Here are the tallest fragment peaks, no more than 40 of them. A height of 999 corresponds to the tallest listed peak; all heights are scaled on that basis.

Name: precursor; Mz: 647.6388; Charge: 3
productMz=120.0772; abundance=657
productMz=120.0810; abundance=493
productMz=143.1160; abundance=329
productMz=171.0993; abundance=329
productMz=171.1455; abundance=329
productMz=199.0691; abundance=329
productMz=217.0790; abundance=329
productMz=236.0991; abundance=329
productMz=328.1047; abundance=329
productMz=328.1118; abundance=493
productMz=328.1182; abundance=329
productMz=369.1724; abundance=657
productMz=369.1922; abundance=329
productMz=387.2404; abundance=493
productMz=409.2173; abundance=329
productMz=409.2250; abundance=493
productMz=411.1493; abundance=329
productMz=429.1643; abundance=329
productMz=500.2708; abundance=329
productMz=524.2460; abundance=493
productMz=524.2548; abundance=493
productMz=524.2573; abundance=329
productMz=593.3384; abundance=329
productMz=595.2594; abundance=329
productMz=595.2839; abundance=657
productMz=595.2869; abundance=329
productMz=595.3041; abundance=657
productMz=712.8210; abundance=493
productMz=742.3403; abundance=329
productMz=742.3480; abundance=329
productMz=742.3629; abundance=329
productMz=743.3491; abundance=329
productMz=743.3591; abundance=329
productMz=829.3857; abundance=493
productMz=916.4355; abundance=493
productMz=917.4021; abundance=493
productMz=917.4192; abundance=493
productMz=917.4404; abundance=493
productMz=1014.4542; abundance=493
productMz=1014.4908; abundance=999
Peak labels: {"y3": 409.2173, "y4": 524.2460, "y5": 595.2839, "y6": 742.3480, "y7": 829.3857, "b5": 500.2708, "b4-H2O": 369.1724, "a2": 143.1160, "int. PDD": 328.1118, "int. PDDT": 429.1643, "imm(F)": 120.0810}
Interpretation: VASEIPDDTPSSFADFSR
Match probability: 90%
PTMs: none; Molecular formula: C84H125N21O32; Mass error: +7.5 ppm; Taxon: Chlamydomonas reinhardtii; Residues whose order the peaks leave open: V1-I5, P6-S11, F16-R18

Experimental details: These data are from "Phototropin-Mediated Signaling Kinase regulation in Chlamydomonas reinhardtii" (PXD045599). Source species: Chlamydomonas reinhardtii. For digestion, trypsin was used. The instrument was TripleTOF 5600.